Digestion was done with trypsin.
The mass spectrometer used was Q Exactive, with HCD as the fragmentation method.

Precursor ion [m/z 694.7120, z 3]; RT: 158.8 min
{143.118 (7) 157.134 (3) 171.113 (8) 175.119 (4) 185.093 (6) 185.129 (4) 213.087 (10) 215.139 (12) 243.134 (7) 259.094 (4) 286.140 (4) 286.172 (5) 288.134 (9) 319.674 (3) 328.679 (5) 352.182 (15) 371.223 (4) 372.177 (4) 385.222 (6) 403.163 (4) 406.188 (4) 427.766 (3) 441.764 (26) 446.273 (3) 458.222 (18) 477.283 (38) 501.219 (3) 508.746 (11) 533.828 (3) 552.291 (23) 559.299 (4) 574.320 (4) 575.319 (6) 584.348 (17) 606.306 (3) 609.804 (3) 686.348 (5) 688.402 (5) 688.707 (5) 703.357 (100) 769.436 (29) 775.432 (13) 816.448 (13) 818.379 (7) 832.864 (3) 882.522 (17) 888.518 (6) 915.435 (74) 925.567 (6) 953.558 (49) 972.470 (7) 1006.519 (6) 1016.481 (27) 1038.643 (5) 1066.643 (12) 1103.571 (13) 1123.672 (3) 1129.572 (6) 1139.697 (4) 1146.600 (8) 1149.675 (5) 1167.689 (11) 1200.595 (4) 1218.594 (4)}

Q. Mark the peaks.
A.
  175.12 y1 +R
  406.19 y3 +AC(cam)
  606.31 y5 +TV
  703.36 y6 +P
  352.18 y6(2+)
  818.38 y7 +D
  915.44 y8 +P
  458.22 y8(2+)
  1016.48 y9 +T
  508.75 y9(2+)
  1129.57 y10 +I
  1200.60 y11 +A
  559.30 b5
  328.68 b6(2+) +P
  769.44 b7 +I
  385.22 b7(2+)
  882.52 b8 +L
  441.76 b8(2+)
  953.56 b9 +A
  477.28 b9(2+)
  1066.64 b10 +I
  533.83 b10(2+)
  1167.69 b11 +T
  584.35 b11(2+)
  319.67 b6-18(2+)
  1149.68 b11-18
  925.57 a9
  1038.64 a10
  1139.70 a11
  688.71 prec-18(3+)
  143.12 int(VA-28)
  157.13 int(LA-28)
  171.11 int(VA)
  185.09 int(SP)
  185.13 int(LA)
  213.09 int(PD)
  215.14 int(IT)

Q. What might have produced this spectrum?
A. FRPASPILAITPDPTVAC(cam)R
Estimated probability: 99%

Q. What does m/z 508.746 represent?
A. m/z 508.746 is labelled y9(2+), which refers to the last 9 residues (TPDPTVACR), charge 2+.

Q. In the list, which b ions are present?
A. b5, b6, b7, b8, b9, b10 and b11.

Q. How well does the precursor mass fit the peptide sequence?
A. The calculated m/z equals 694.7103; accordingly, the error equals +2.4 ppm.

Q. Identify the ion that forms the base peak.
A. You are looking at y6 at m/z 703.357, which corresponds to the last 6 residues (PTVACR), charge 1+.